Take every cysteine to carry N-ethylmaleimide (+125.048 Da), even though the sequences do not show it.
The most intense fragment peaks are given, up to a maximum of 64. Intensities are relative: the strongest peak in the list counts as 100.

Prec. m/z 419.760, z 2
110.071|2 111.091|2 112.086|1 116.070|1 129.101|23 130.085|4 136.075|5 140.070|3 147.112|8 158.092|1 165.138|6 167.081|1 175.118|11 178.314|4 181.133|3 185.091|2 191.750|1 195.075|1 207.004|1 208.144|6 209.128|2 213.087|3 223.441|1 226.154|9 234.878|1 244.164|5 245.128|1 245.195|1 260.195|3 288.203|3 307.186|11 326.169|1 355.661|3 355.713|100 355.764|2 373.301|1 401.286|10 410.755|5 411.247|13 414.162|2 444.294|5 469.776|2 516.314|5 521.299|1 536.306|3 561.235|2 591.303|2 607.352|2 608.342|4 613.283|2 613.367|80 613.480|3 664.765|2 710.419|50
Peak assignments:
- imm(R-NH3), 112.09
- y1-NH3, 158.09
- y1, 175.12
- int PD-CO, 185.09
- b2-H2O, 208.14
- b2-NH3, 209.13
- int PD, 213.09
- b2, 226.15
- y2, 288.20
- y5++, 307.19
- int PDL, 326.17
- y6++, 355.71
- y3, 401.29
- parent-H2O++, 410.76
- parent-NH3++, 411.25
- y4, 516.31
- int PPDLI, 536.31
- y5, 613.37
- y6, 710.42
Candidate sequences: {"KPPDLIR": 0.99}
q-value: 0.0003

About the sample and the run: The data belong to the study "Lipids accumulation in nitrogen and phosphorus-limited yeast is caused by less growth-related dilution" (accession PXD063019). Species listed for the study: Yarrowia lipolytica and Rhodotorula toruloides. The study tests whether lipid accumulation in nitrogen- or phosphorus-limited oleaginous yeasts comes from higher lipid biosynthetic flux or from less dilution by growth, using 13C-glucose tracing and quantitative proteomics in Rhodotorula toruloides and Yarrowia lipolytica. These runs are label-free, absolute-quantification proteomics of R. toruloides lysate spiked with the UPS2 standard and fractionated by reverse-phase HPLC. Proteins were proteolysed with trypsin. Ions fragmented via HCD.